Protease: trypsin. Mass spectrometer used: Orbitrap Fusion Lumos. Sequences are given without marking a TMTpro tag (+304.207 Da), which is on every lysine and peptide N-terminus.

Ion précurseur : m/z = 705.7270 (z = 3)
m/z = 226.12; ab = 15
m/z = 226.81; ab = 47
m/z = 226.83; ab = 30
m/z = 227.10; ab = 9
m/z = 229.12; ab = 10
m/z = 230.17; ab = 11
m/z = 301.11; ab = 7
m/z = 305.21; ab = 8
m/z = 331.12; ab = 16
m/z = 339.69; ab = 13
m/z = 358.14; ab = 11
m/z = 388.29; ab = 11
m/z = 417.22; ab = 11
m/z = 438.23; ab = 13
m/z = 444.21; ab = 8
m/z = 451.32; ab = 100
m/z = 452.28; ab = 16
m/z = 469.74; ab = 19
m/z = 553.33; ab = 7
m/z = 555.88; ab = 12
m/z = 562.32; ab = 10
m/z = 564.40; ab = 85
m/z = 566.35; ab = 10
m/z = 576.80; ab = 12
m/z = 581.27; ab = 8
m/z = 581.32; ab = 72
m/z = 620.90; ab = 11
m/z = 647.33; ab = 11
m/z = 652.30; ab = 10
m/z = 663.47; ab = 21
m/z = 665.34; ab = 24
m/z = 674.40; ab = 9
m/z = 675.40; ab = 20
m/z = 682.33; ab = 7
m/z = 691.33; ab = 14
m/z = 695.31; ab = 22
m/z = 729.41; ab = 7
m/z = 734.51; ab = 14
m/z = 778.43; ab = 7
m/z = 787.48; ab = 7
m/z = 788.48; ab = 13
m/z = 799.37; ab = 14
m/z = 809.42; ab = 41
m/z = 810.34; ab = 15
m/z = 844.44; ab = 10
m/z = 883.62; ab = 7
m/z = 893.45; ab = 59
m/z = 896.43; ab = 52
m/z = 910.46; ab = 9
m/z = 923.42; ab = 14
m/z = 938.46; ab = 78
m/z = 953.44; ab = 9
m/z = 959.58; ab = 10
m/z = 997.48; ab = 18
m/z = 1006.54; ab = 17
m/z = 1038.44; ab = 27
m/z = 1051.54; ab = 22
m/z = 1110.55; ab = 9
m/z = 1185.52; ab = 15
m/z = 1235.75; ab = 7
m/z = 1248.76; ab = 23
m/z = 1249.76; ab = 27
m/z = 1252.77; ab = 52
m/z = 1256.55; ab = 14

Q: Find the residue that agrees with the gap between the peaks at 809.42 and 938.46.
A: Gap 129.04: glutamate (E), residue mass 129.04.

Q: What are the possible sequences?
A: FEPMELTNDAVIK
Estimated confidence: 0.99
Other contenders: -

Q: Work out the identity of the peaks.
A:
NDA internal	301.11
tag ion	305.21
TND internal	331.12
EPM internal	358.14
LTND internal	444.21
y1	451.32
b1	452.28
a2	553.33
y2	564.40
b2	581.32
y3	663.47
y4	734.51
b4	809.42
a5	910.46
b5	938.46
b6	1051.54
Probably mixed in: DSGTIDIITPFAYENR, charge 3, m/z 706.03; its peaks: y4 581.27, y5 652.30, b4 665.34, b5 778.43, y6 799.37, b6 893.45, y7 896.43, y8 997.48, b7 1006.54, y9 1110.55